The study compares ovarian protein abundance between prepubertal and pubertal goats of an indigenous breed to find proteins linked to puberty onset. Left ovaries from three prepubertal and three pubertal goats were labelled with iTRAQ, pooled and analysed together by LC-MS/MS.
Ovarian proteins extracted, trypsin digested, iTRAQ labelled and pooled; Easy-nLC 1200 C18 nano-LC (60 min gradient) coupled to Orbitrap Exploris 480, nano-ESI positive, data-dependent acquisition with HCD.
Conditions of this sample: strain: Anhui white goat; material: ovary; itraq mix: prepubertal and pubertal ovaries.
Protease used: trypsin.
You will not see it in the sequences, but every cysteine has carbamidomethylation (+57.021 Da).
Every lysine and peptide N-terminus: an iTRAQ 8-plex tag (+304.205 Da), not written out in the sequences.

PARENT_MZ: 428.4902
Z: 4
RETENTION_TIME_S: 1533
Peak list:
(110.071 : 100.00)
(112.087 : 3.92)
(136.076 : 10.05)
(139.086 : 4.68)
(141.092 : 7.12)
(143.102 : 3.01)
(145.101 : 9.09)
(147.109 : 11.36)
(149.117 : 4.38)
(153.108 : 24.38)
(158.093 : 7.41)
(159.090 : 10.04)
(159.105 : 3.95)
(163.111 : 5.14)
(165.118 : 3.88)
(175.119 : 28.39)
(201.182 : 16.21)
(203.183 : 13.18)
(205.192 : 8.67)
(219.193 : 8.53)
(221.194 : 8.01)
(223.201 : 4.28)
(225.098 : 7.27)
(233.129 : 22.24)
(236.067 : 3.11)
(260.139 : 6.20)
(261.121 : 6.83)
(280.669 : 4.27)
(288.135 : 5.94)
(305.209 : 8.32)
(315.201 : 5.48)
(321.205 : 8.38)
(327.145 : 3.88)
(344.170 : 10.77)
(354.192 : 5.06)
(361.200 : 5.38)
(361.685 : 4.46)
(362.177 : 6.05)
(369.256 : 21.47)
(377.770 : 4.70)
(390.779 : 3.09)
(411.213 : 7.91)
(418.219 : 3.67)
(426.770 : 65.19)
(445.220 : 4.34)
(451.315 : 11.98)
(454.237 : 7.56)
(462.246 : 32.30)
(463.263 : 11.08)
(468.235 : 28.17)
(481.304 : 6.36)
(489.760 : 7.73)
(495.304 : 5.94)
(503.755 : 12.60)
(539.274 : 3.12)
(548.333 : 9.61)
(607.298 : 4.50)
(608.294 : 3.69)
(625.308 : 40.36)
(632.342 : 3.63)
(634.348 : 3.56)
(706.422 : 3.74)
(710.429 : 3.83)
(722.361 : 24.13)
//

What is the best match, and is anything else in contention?
KDHPYTWR 0.99

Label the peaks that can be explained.
175.119: y1, 361.200: y2, 462.246: y3, 625.308: y4, 722.361: y5, 361.685: y5^2, 369.256: b1^2, 426.770: b2^2, 495.304: b3^2, 158.093: y1-NH3, 344.170: y2-NH3, 445.220: y3-NH3, 607.298: y4-H2O, 233.129: internal PY-CO, 260.139: internal TW-CO, 261.121: internal PY, 288.135: internal TW, 110.071: imm. H, 112.087: imm. R-NH3, 136.076: imm. Y, 159.090: imm. W

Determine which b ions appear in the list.
b1, b2 and b3.

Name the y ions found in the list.
y1, y2, y3, y4 and y5.

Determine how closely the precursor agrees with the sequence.
We calculate m/z 428.4939, so the error is -8.5 ppm.